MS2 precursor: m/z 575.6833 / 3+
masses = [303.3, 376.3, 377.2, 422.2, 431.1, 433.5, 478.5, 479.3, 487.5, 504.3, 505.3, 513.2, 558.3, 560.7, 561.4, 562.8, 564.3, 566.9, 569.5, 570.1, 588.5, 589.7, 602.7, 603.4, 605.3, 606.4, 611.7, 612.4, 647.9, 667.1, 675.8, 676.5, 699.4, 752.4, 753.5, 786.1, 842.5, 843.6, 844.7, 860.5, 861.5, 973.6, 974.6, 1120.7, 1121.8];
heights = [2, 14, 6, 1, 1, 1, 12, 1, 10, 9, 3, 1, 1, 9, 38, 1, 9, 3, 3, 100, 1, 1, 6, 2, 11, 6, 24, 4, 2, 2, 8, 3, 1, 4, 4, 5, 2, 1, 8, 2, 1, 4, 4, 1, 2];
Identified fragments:
376.3	y1
504.3	y2
605.3	y3
303.3	y3^2
752.4	y4
603.4	b3
860.5	b6
973.6	b7
487.5	b7^2
560.7	b8^2
611.7	b9^2
675.8	b10^2
478.5	b7-H2O^2
570.1	prec-H2O^3
505.3	y2 isotope
606.4	y3 isotope
861.5	b6 isotope
Possible identities:
- (tmt)-LYPVASLFTQK(tmt) - confident
Cleavages seen: 6 of 10; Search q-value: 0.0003; Source protein: Pyruvate dehydrogenase phosphatase regulatory subunit, mitochondrial (PDPR, Q8NCN5); Residues: 855-865; Taxon: Homo sapiens

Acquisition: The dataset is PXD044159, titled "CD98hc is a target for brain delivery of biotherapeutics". organism=Homo sapiens. Proteins were proteolysed with trypsin. MS2 spectra: CID, acquired on Orbitrap Fusion. Fragment masses are of low resolution, good to about 0.5 m/z.